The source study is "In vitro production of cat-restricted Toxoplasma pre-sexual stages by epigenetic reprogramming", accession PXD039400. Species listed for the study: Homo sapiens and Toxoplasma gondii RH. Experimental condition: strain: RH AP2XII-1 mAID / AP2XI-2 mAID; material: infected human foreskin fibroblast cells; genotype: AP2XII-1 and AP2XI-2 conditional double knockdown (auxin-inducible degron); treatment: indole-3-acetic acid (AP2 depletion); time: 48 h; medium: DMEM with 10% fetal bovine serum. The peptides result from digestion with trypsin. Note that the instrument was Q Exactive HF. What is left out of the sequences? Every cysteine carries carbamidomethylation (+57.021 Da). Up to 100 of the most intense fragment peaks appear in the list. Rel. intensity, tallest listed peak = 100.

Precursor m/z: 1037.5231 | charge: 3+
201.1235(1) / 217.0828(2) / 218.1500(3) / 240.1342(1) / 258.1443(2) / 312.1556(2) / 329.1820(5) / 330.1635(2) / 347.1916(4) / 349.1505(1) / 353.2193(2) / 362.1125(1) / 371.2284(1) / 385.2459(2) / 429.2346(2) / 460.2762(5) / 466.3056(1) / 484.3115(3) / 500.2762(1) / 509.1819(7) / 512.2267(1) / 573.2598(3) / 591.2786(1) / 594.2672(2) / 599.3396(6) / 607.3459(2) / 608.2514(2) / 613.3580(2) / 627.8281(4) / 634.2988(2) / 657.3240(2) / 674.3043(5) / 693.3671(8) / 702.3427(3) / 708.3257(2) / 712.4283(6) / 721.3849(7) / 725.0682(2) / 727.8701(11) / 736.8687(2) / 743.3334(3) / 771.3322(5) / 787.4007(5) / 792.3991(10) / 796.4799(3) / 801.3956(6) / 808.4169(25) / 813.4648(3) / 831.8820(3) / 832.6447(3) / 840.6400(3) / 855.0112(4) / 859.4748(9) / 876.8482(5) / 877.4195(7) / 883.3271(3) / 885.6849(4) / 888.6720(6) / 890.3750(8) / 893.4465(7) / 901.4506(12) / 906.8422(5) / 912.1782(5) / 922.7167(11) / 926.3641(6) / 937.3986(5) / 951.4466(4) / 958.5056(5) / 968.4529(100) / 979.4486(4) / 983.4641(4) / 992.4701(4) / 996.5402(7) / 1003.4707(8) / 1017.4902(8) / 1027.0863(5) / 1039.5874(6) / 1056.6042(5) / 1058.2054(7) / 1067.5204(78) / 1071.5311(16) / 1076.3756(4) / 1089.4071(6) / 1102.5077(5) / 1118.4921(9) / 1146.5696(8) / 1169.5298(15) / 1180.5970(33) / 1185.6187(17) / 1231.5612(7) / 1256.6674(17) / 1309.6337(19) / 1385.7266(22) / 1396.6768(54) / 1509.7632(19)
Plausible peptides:
#1 VASLLDITKDEAESEISELVCSNFIEAK (99%)
Matched intensity: 65%; Bonds covered: 23 of 27; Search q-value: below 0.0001; Protein match: 26S proteasome non-ATPase regulatory subunit,putative (BN1205_073380, B9PKI5); Location: 395-422; Observed mass: 3109.547 Da; Order not shown by the fragments: V1-S3, K9-D10, A27-K28
Assigned peaks:
m/z 201.1235: y2-NH3+
m/z 217.0828: int. ES
m/z 218.1500: y2+
m/z 240.1342: b3-H2O+
m/z 258.1443: b3+
m/z 329.1820: y3-H2O+
m/z 330.1635: y3-NH3+
m/z 347.1916: y3+
m/z 349.1505: int. SNF
m/z 353.2193: b4-H2O+
m/z 362.1125: int. CSN
m/z 371.2284: b4+
m/z 385.2459: int. ASLL
m/z 429.2346: int. SLLD
m/z 460.2762: y4+
m/z 466.3056: b5-H2O+
m/z 484.3115: b5+
m/z 509.1819: int. CSNF
m/z 599.3396: b6+
m/z 607.3459: y5+
m/z 693.3671: b13++
m/z 712.4283: b7+
m/z 721.3849: y6+
m/z 727.8701: b14-H2O++
m/z 736.8687: b14++
m/z 792.3991: b15-H2O++
m/z 801.3956: b15++
m/z 808.4169: y7+
m/z 813.4648: b8+
m/z 901.4506: b17++
m/z 968.4529: y8+
m/z 1056.6042: b10+
m/z 1067.5204: y9+
m/z 1180.5970: y10+
m/z 1185.6187: b11+
m/z 1256.6674: b12+
m/z 1309.6337: y11+
m/z 1385.7266: b13+
m/z 1396.6768: y12+
m/z 1509.7632: y13+